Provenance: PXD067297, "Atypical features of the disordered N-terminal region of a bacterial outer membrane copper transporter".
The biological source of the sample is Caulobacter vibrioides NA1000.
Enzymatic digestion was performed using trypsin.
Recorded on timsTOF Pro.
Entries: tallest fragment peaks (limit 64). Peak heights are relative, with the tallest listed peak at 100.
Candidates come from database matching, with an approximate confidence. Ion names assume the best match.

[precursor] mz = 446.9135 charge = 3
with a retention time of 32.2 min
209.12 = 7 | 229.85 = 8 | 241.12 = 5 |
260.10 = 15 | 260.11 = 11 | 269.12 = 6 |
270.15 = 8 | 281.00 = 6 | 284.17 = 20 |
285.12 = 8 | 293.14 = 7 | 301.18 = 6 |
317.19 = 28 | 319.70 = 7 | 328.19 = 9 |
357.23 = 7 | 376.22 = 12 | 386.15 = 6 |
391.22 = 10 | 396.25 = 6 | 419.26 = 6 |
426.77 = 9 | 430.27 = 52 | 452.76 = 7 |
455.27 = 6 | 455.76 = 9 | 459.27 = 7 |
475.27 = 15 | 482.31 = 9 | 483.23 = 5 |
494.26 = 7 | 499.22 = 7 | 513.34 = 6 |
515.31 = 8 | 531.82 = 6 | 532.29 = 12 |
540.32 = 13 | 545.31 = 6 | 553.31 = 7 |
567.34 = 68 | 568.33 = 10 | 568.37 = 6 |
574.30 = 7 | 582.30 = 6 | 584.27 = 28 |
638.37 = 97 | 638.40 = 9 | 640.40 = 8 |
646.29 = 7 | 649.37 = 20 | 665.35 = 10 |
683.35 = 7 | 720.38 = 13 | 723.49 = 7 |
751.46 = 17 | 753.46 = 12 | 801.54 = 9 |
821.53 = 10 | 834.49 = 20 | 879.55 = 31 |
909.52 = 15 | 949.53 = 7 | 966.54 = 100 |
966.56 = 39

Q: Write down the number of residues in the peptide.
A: Residue count: 14.

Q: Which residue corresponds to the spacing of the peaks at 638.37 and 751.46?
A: A difference of 113.09 is observed; it matches leucine or isoleucine (L/I), residue mass 113.08.

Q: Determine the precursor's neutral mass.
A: Take the m/z, subtract 1.00728, multiply what remains by 3, and you get 1337.719 Da.

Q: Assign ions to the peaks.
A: b3 = 260.11, y5(2+) = 284.17, y4 = 430.27, y9(2+) = 455.27, y10-NH3(2+) = 475.27, y11-NH3(2+) = 531.82, y11(2+) = 540.32, y5 = 567.34, y6 = 638.37, b8-H2O = 683.35, y7 = 751.46, y8-H2O = 834.49, y9 = 909.52, y10-NH3 = 949.53, y10 = 966.54

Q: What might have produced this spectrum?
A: AGMIGGTLAHIAAR (0.99)

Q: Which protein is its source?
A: Malate dehydrogenase (mdh, B8GVT2), residues 11 to 24.

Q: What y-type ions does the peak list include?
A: y4, y5, y6, y7, y9, y10 and y11.

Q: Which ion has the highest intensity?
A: What appears at m/z 966.54 is y10, namely the last 10 residues (GGTLAHIAAR), charge 1+.